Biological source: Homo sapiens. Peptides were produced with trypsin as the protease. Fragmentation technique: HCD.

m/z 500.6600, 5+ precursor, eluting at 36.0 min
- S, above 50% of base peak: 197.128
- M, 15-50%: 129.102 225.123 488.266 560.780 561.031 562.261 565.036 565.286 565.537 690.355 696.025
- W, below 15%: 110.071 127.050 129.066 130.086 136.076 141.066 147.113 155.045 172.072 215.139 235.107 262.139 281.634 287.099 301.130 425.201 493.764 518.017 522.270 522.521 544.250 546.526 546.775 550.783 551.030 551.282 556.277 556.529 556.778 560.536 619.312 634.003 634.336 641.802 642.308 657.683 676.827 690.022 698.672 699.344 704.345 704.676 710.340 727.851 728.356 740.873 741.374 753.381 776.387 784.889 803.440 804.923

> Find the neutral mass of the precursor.
M = (m/z − 1.00728) × 5 = 2498.264 Da.

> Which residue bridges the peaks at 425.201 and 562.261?
The distance between the peaks is 137.060, which fits the residue mass of histidine (H), 137.059.

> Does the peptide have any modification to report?
Modifications to report: none.

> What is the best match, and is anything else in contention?
ELGNDAYKKKDFDTALKHYDK, probable

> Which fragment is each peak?
y1 at 147.113, y2 at 262.139, y3 at 425.201, y4 at 562.261, y4 2+ at 281.634, y5 at 690.355, y6 at 803.440, y8 2+ at 488.266, y10 2+ at 619.312, y11 2+ at 676.827, y12 2+ at 740.873, y13 2+ at 804.923, y15 3+ at 634.003, y16 3+ at 657.683, y17 3+ at 696.025, y1-H2O at 129.102, y1-NH3 at 130.086, y4-H2O at 544.250, b2-H2O at 225.123, a2 at 215.139, int GND at 287.099, immonium H at 110.071, immonium Y at 136.076, y15 3+ isotope at 634.336, y12 2+ isotope at 741.374